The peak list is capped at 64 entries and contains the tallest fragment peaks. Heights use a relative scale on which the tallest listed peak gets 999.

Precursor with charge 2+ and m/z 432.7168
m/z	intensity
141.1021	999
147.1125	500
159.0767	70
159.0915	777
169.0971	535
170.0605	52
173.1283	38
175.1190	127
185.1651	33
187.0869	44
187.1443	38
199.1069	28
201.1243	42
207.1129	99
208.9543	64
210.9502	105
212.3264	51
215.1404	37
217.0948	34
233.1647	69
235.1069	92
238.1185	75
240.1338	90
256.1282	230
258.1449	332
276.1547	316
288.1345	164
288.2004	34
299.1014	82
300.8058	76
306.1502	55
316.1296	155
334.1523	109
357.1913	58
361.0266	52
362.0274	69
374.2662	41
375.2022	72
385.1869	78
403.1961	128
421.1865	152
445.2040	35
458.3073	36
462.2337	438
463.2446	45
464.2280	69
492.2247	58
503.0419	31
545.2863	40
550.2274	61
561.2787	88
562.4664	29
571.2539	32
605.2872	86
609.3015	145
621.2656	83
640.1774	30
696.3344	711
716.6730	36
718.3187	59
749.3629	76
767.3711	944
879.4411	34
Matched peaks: 141.1021 [a2]; 767.3711 [y6]; 159.0915 [imm W]; 696.3344 [y5]; 169.0971 [b2]; 147.1125 [y1]; 462.2337 [y3]; 258.1449 [y2-H2O]; 276.1547 [y2]; 256.1282 [b3]; 288.1345 [WE-CO internal]; 316.1296 [WE internal]; 421.1865 [SFW internal]; 609.3015 [y4]; 403.1961 [b4]; 334.1523 [FW internal]; 207.1129 [SF-CO internal]; 235.1069 [SF internal]; 385.1869 [b4-H2O]; 749.3629 [y6-H2O]; 238.1185 [b3-H2O]; 375.2022 [a4]; 159.0767 [AS internal]; 550.2274 [SFWE internal]; 718.3187 [b6]; 492.2247 [ASFW internal]; 445.2040 [y3-NH3]; 217.0948 [SF-H2O internal]
Sequence: PASFWEK (0.99)
PTMs: none; Chemical formula: C42H57N9O11; Calculated mass: 863.4178 Da; Mass error: +1.5 ppm; Share of listed intensity explained: 79%; Observed mass: 863.419 Da; Stretches of unproven order: none

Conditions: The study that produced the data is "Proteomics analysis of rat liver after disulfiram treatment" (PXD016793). Sample source (organism): Rattus norvegicus. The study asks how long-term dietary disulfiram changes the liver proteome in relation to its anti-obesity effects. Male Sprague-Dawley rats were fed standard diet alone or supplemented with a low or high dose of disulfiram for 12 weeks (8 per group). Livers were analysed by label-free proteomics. Experimental condition: strain: Sprague-Dawley; material: liver; treatment: none (standard diet alone); dose: 0 mg/kg body weight; medium: standard diet; time: 12 weeks. Proteolytic enzyme: trypsin. Instrument used: Q Exactive. Fragmentation used: HCD.